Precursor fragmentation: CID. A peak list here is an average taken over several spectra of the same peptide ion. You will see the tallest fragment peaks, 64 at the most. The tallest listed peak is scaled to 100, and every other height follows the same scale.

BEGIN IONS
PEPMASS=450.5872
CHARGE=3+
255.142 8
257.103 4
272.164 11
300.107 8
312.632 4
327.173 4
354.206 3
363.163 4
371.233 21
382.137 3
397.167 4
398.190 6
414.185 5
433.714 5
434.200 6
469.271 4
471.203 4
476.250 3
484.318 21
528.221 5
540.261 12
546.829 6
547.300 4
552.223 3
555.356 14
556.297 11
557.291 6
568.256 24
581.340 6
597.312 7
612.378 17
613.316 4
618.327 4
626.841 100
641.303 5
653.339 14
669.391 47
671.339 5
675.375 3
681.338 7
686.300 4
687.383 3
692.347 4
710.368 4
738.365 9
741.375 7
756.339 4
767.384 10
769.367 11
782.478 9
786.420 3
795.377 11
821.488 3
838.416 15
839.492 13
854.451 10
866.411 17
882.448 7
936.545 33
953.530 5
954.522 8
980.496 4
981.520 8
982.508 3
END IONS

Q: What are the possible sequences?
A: PC[Carbamidomethyl]RPGLGGAIVPR
Chance of being right: 0.99
Also possible: none close

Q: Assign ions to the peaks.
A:
ion	m/z
y2-NH3	255.142
y2	272.164
y3-NH3	354.206
y3	371.233
b3-NH3	397.167
b8++	398.190
b3	414.185
b9++	433.714
internal C[Carbamidomethyl]RPG	471.203
y4	484.318
a5	540.261
y11++	546.829
y5	555.356
b5	568.256
y6	612.378
y12-NH3++	618.327
y12++	626.841
a6	653.339
y7	669.391
parent++	675.375
b6	681.338
a7	710.368
b7	738.365
a8	767.384
y8	782.478
b8	795.377
a9	838.416
y9	839.492
b9	866.411
y10	936.545

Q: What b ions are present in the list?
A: b3, b5, b6, b7, b8 and b9.

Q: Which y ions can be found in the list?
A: y2, y3, y4, y5, y6, y7, y8, y9, y10, y11 and y12.

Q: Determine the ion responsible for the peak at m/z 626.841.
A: The ion observed at m/z 626.841 is y12++. It represents the last 12 residues (CRPGLGGAIVPR), charge 2+.

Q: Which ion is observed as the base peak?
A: The ion observed at m/z 626.841 is y12++. It represents the last 12 residues (CRPGLGGAIVPR), charge 2+.